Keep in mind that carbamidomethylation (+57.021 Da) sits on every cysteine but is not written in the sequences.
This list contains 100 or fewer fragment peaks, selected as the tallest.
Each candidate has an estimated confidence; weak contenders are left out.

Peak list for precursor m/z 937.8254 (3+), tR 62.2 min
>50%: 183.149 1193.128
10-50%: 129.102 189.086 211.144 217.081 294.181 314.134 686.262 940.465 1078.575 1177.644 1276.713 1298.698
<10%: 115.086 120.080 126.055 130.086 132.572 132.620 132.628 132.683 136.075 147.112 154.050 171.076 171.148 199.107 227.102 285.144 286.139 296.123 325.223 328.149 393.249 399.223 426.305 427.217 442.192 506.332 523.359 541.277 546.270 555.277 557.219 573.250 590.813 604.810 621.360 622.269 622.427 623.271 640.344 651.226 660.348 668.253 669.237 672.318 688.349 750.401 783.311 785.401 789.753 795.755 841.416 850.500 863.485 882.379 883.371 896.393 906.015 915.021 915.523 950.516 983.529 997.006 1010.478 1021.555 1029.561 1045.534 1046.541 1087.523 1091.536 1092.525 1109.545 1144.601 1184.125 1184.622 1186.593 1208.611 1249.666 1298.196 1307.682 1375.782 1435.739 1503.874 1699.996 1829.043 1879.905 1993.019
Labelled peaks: 120.08 = immonium F; 129.10 = y1-18; 130.09 = y1-17; 147.11 = y1; 183.15 = int. PI-28; 189.09 = a2; 199.11 = int. EP-28; 211.14 = int. PI; 217.08 = b2; 227.10 = int. EP; 286.14 = a3; 294.18 = y2; 296.12 = b3-18; 314.13 = b3; 325.22 = int. PVK; 328.15 = int. PET; 393.25 = y3; 399.22 = a4; 426.31 = int. VKVV; 427.22 = b4; 442.19 = int. PETN; 506.33 = y4; 523.36 = int. PVKVV; 557.22 = int. PETND; 621.36 = y5; 622.43 = int. PVKVVV; 686.26 = int. PETNDE; 750.40 = y6; 850.50 = y16^2; 863.49 = y7; 906.02 = y17-18^2; 915.02 = y17^2; 915.52 = y17^2+i; 950.52 = y8; 1021.56 = y9; 1029.56 = y19^2; 1078.58 = y10; 1144.60 = y21^2; 1177.64 = y11; 1184.13 = y22-18^2; 1184.62 = y22-17^2; 1193.13 = y22^2; 1249.67 = y23^2; 1276.71 = y12; 1298.20 = y24^2; 1298.70 = y24^2+i; 1375.78 = y13; 1503.87 = y14; 1700.00 = y16; 1829.04 = y17
Ranking:
1. SEPIPETNDEPVKVVVGASLEDIVFK, probability 0.99
Theoretical neutral mass: 2810.4590 Da | Share of listed intensity explained: 76% | Organism: Glycine max | Order taken from the database: S1-E2, E6-T7, N8-D9, P11-V12

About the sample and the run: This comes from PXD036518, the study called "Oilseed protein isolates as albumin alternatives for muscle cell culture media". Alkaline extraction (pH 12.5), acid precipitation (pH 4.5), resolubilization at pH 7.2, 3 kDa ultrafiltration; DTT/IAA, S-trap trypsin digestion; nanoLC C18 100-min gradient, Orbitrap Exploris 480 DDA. The sample: organism: Glycine max; material: soybean protein isolate; extract: alkaline extraction, acid precipitation, soluble at pH 7.2, ultrafiltration 3 kDa. The protease here was trypsin. Note that the data were acquired on Orbitrap Exploris 480 with HCD fragmentation.